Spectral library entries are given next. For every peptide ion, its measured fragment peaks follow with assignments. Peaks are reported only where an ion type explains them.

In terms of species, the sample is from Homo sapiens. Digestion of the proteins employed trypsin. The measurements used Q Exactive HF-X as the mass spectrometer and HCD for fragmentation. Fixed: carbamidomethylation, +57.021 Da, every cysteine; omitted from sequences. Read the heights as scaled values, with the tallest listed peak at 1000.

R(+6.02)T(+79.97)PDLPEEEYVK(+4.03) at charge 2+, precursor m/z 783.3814
227.103(30) internal PE
241.081(23) internal EE-H2O
246.166(69) b2-H3PO4
250.207(121) y2
259.092(44) internal EE
326.131(35) b2-H2O
344.143(579) b2
356.145(41) internal PEE
413.270(78) y3
458.248(83) b4-H3PO4
463.741(31) b8-H3PO4^2
485.186(45) internal PEEE
528.259(55) b9-H3PO4^2
542.312(23) y4
556.224(130) b4
571.326(48) b5-H3PO4
641.314(27) a5
669.308(182) b5
671.360(55) y5
681.312(39) internal PDLPEE
734.392(1000) precursor-H3PO4^2
747.317(22) internal PEEEYV
774.371(35) precursor-H2O^2
797.421(34) b7-H3PO4
877.403(34) b7-H2O
895.402(67) b7
897.451(117) y7
1010.541(116) y8
1024.438(56) b8
1055.516(187) b9-H3PO4
1153.491(186) b9
1218.575(139) b10-H3PO4
1222.618(351) y10
1316.559(98) b10
Match confidence: 99%

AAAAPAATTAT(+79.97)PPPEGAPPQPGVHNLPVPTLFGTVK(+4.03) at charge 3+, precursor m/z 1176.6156
214.119(241) b3
240.135(123) internal AAP
257.161(70) a4
285.156(84) b4
311.173(74) internal AAAP
323.172(97) internal PPQ
341.183(58) internal PAAT
382.209(67) b5
408.278(34) y4
421.210(36) internal PPPE
442.230(25) internal PAATT
452.217(28) internal PPEGA
453.246(103) b6
477.247(24) internal PPQPG
524.283(87) b7
549.268(88) internal PPPEGA
555.348(35) y5
607.322(40) b8-H2O
618.337(25) internal PGVHNL
625.331(60) b8
708.370(55) b9-H2O
726.379(51) b9
840.495(110) y16^2
866.529(152) y8
880.455(147) b11-H3PO4
1001.576(441) y19^2
1062.653(199) y10
1065.605(36) y21^2
1178.656(62) y23^2
1227.184(182) y24^2
1266.704(61) y25-H2O^2
1275.705(1000) y25^2
1289.788(51) y12
1317.221(94) y26-H3PO4^2
1352.731(49) y27-H3PO4^2
1426.844(53) y13
1428.718(62) b17-H3PO4
1453.783(38) y29-H3PO4^2
1573.351(52) y32-H3PO4^2
1622.351(25) y32^2
1679.988(125) y16
2002.153(153) y19
Match confidence: 99%

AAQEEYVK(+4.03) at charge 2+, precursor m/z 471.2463
200.103(217) internal AQ
230.114(37) internal QE-CO
232.197(37) y2-H2O
235.145(83) internal YV-CO
240.099(68) internal QE-H2O
241.082(239) internal EE-H2O
243.148(28) a3
250.207(416) y2
258.108(125) internal QE
259.092(121) internal EE
263.140(32) internal YV
265.117(36) internal EY-CO
271.140(92) b3
293.113(113) internal EY
329.144(23) internal AQE
369.142(71) internal QEE-H2O
387.152(161) internal QEE
391.206(650) y6-H2O^2
404.147(120) internal EEY-H2O
413.270(416) y3
422.158(196) internal EEY
427.217(98) y7-NH3^2
435.730(35) y7^2
458.189(36) internal AQEE
521.221(38) internal EEYV
524.301(150) y4-H2O
542.313(427) y4
550.215(161) internal QEEY
653.346(167) y5-H2O
671.356(987) y5
781.398(384) y6-H2O
782.389(1000) y6-NH3
799.415(812) y6
853.431(38) y7-NH3
870.451(300) y7
Match confidence: 99%

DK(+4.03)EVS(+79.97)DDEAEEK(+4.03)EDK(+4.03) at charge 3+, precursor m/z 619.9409
230.144(1000) b2-H2O
231.128(133) b2-NH3
248.155(485) b2
266.165(797) y2
319.685(149) y5-H2O^2
359.187(361) b3-H2O
377.198(826) b3
384.207(214) y6-H2O^2
388.172(136) b7-H3PO4^2
395.210(265) y3
428.731(502) y7^2
476.267(191) b4
484.244(352) y8-H2O^2
527.328(420) y4
587.280(748) precursor-H3PO4^3
638.367(449) y5-H2O
642.791(463) y11-H3PO4^2
656.376(687) y5
660.318(219) b6-H3PO4
692.324(609) y12-H3PO4^2
747.840(977) b13-H3PO4^2
756.843(591) y13-H3PO4^2
767.397(260) y6-H2O
775.342(662) b7-H3PO4
785.416(672) y6
805.356(210) b14-H3PO4^2
838.441(119) y7-H2O
856.452(792) y7
873.321(121) b7
904.381(447) b8-H3PO4
967.486(132) y8-H2O
975.425(207) b9-H3PO4
985.499(165) y8
1233.501(134) b11-H3PO4
Match confidence: 99%

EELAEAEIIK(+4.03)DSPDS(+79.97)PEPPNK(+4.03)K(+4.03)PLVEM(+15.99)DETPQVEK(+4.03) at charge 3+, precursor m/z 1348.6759
226.120(51) internal PQ
259.093(94) b2
280.181(50) y2
325.188(48) internal PQV
354.167(82) b3-H2O
372.178(64) b3
379.250(82) y3
425.205(65) b4-H2O
441.280(65) internal PPNK(+4.03)
443.216(57) b4
554.252(57) b5-H2O
572.258(93) b5
573.397(119) internal PPNK(+4.03)K(+4.03)
604.362(348) y5
625.285(56) b6-H2O
643.297(94) b6
705.411(91) y6
754.332(55) b7-H2O
772.338(172) b7
834.449(170) y7
867.418(49) b8-H2O
885.421(190) b8
998.508(72) b9
1022.081(197) y18-CH4SO^2
1045.067(93) y18-H2O^2
1054.080(746) y18^2
1096.517(52) y9
1135.127(60) y20-CH4SO^2
1158.613(65) y20-NH3^2
1167.132(258) y20^2
1201.641(124) y21-H3PO4^2
1225.561(90) y10
1241.616(74) y21-H2O^2
1245.655(278) b11
1247.119(62) b22-NH3^2
1250.621(145) y21^2
1255.626(97) b22^2
1307.677(48) y23-H3PO4^2
1308.181(87) y23-H3PO4^2 isotope
1316.008(1000) precursor-H3PO4^3
1324.628(57) y11
1327.342(206) precursor-CH4SO^3
1332.685(124) b12
1342.668(282) precursor-H2O^3
1351.193(100) y24-H3PO4^2
1408.705(59) y25-H3PO4^2
1457.711(58) y25^2
1470.759(105) y13-CH4SO
1523.760(88) y26^2
1526.750(68) b14-H2O
1531.317(65) y27-H3PO4^2
1534.766(362) y13
1544.769(227) b14
1613.798(199) b15-H3PO4
1839.893(152) b17-H3PO4
1919.866(98) b17-H2O
1920.828(86) b17-NH3
1937.878(155) b17
Match confidence: 99%